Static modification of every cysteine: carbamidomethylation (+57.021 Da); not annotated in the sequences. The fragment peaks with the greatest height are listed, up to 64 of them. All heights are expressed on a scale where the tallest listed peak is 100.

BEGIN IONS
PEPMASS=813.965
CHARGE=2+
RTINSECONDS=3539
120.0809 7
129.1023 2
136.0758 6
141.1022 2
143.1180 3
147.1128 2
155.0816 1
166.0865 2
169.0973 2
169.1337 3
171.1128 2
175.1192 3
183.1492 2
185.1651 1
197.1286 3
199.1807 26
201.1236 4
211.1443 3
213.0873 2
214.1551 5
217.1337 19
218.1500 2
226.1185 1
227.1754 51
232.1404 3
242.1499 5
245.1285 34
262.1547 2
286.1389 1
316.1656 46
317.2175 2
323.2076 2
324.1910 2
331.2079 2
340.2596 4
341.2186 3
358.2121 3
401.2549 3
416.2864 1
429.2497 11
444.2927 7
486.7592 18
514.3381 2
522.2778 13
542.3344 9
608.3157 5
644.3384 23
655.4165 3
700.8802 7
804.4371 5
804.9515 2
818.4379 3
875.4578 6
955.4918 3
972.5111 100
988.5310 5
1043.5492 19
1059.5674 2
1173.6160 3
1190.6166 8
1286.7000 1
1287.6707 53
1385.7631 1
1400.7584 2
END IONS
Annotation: 175.1192 = y(1) +R | 232.1404 = y(2) +G | 331.2079 = y(3) +V | 444.2927 = y(4) +I | 818.4379 = y(8) | 875.4578 = y(9) +G | 972.5111 = y(10) +P | 486.7592 = y(10)^2 | 1043.5492 = y(11) +A | 522.2778 = y(11)^2 | 1190.6166 = y(12) +F | 1287.6707 = y(13) +P | 644.3384 = y(13)^2 | 1400.7584 = y(14) +I | 700.8802 = y(14)^2 | 227.1754 = b(2) +LI | 340.2596 = b(3) +I | 655.4165 = b(6) +PFA | 955.4918 = y(10)-NH3 | 199.1807 = a(2) | 804.9515 = precursor-H2O^2 | 141.1022 = internal-AP-CO | 155.0816 = internal-PG | 169.0973 = internal-AP | 183.1492 = internal-IP-CO | 211.1443 = internal-IP | 217.1337 = internal-PF-CO | 226.1185 = internal-APG | 245.1285 = internal-PF | 316.1656 = internal-PFA | 358.2121 = internal-IPF | 429.2497 = internal-IPFA | 120.0809 = Imm-F
Matches:
1) LIIPFAPGGTTDIVGR [firm]
Modified residues: none
Theoretical neutral mass: 1625.9141 Da
Explained intensity: 84%
Protein match: Probable extra-cytoplasmic solute receptor (H16_A0592, Q0KE31)
Position in protein: 31-46
Protein's organism: Cupriavidus necator
Observed mass: 1625.915 Da

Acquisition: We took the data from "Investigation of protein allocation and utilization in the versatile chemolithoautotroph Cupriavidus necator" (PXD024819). Source species: Cupriavidus necator H16. The sample: strain: H16 (DSM 428); genome: GCA_000009285.2; material: whole cells; setting: chemostat steady state; medium: minimal medium, ammonium limitation (fructose carbon source); dilution rate: 0.20 per hour. Enzyme used for proteolysis: trypsin. Instrument and fragmentation method: Q Exactive HF, HCD.